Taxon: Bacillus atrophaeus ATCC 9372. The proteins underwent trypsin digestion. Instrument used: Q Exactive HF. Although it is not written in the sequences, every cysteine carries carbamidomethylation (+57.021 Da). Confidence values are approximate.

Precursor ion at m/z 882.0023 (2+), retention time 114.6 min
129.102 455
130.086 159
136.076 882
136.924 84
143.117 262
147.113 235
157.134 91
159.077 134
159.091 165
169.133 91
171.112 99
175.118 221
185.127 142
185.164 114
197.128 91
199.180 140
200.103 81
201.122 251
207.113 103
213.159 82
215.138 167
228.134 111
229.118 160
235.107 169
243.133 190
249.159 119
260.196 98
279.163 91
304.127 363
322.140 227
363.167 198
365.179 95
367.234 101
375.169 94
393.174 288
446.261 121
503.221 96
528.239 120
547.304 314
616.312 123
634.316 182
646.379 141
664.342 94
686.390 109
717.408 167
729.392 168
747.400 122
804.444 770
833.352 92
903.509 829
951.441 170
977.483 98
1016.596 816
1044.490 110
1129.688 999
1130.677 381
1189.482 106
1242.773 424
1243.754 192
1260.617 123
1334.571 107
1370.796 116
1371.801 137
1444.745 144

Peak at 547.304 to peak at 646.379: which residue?
gap=99.075; residue=valine (V); residue mass=99.068

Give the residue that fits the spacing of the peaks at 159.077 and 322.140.
The separation is 163.063, consistent with tyrosine (Y) at residue mass 163.063.

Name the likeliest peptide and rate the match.
GTYAQIILVSAVTGEIK
Probability: 99%
Competing matches: n/a

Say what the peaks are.
- 129.102: y1-H2O
- 130.086: y1-NH3
- 136.076: imm(Y)
- 143.117: int. AV-CO
- 147.113: y1
- 159.077: b2
- 171.112: int. AV
- 185.164: int. LV-CO
- 200.103: int. AQ
- 201.122: int. VT
- 207.113: int. YA-CO
- 213.159: int. LV
- 215.138: int. EI-CO
- 235.107: int. YA
- 243.133: int. EI
- 260.196: y2
- 304.127: b3-H2O
- 322.140: b3
- 363.167: int. YAQ
- 365.179: a4
- 375.169: b4-H2O
- 393.174: b4
- 446.261: y4
- 503.221: b5-H2O
- 547.304: y5
- 616.312: b6-H2O
- 634.316: b6
- 646.379: y6
- 717.408: y7
- 729.392: b7-H2O
- 747.400: b7
- 804.444: y8
- 903.509: y9
- 1016.596: y10
- 1129.688: y11
- 1242.773: y12